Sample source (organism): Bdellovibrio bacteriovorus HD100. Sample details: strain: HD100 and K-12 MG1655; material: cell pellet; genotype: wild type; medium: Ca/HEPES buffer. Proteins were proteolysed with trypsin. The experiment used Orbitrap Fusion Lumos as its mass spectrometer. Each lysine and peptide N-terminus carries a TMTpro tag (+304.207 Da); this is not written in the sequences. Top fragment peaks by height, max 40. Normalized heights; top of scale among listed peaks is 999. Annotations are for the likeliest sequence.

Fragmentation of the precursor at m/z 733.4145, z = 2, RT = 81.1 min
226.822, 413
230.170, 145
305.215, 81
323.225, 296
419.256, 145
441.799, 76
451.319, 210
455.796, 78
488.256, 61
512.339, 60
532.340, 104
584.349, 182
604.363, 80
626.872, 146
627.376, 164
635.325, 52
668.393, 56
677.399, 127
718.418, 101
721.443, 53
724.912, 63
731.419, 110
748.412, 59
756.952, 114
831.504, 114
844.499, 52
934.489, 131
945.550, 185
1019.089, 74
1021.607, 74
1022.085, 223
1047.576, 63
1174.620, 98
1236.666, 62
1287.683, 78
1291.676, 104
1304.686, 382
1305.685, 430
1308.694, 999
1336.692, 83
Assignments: 488.256 is y4, 635.325 is y5, 748.412 is y6, 934.489 is y7, 1047.576 is y8, 419.256 is b1, 532.340 is b2, 718.418 is b3, 831.504 is b4, 305.215 is intact tag
Possible sequences:
1) NIWLFAQNR	90%
Molecular formula: C62[13C]7H105N17[15N]2O16
Monoisotopic mass: 1464.8162 Da
Cleavages seen: 5 of 8
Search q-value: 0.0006
Protein's organism: Bdellovibrio bacteriovorus
Observed mass: 1464.814 Da
Order not fixed by the main ion series: A6-R9